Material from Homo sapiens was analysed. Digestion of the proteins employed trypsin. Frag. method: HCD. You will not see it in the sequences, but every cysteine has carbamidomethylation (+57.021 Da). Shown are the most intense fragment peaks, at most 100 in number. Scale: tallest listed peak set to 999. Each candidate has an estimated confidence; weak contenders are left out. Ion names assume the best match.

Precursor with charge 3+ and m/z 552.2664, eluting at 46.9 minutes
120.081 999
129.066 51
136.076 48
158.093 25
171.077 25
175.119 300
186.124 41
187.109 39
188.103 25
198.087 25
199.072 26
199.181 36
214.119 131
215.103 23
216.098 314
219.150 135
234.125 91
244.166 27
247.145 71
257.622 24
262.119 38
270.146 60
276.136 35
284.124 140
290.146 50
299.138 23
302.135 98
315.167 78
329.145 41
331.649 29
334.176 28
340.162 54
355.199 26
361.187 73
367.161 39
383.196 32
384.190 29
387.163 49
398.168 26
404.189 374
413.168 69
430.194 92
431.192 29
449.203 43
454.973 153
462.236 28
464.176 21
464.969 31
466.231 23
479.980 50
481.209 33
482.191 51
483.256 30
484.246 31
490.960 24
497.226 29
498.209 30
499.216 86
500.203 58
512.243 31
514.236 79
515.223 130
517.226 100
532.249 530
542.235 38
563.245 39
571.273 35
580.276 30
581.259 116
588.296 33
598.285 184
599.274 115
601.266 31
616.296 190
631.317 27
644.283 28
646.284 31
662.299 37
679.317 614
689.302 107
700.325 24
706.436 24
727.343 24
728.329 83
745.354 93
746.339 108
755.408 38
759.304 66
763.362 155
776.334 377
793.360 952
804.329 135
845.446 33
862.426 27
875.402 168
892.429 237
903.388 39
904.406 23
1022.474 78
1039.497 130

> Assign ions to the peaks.
175.119 (y1); 290.146 (y2); 404.189 (y3); 532.249 (y4); 679.317 (y5); 340.162 (y5++); 793.360 (y6); 892.429 (y7); 1039.497 (y8); 216.098 (b2); 315.167 (b3); 430.194 (b4); 517.226 (b5); 616.296 (b6); 763.362 (b7); 862.426 (b8); 158.093 (y1-NH3); 387.163 (y3-NH3); 514.236 (y4-H2O); 515.223 (y4-NH3); 257.622 (y4-H2O++); 331.649 (y5-NH3++); 776.334 (y6-NH3); 875.402 (y7-NH3); 1022.474 (y8-NH3); 198.087 (b2-H2O); 199.072 (b2-NH3); 413.168 (b4-NH3); 499.216 (b5-H2O); 500.203 (b5-NH3); 598.285 (b6-H2O); 599.274 (b6-NH3); 745.354 (b7-H2O); 746.339 (b7-NH3); 188.103 (a2); 588.296 (a6); 186.124 (int NV-CO); 187.109 (int SV); 214.119 (int NV); 215.103 (int VD); 219.150 (int VF-CO); 234.125 (int NF-CO); 247.145 (int VF); 262.119 (int NF); 276.136 (int FQ); 284.124 (int VDS-H2O); 302.135 (int VDS); 329.145 (int NVD); 334.176 (int SVF); 361.187 (int FVN); 449.203 (int DSVF); 120.081 (imm(F))

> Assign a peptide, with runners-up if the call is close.
1) TNVDSVFVNFQNDR - firm

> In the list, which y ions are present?
y1, y2, y3, y4, y5, y6, y7 and y8.

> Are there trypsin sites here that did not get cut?
Count: 0.